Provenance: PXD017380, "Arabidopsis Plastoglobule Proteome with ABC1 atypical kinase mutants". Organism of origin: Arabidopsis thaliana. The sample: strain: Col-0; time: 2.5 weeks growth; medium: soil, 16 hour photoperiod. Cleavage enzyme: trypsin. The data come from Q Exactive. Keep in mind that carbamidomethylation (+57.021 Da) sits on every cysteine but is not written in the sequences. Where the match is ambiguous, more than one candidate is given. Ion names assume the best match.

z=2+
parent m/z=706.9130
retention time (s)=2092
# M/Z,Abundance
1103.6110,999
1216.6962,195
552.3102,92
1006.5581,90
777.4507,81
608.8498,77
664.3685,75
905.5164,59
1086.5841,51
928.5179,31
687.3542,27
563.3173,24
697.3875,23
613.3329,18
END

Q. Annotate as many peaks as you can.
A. 563.3173 y5 | 664.3685 y6 +T | 777.4507 y7 +L | 905.5164 y8 +Q | 1006.5581 y9 +T | 1103.6110 y10 +P | 552.3102 y10 2+ | 1216.6962 y11 +L | 608.8498 y11 2+ | 1086.5841 y10-NH3

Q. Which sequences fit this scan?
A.
- PVLPTQLTSSTLR 99%

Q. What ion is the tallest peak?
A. The peak at m/z 1103.6110 is assigned to y10, which represents the last 10 residues (PTQLTSSTLR), charge 1+.

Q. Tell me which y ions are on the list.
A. y5, y6, y7, y8, y9, y10 and y11.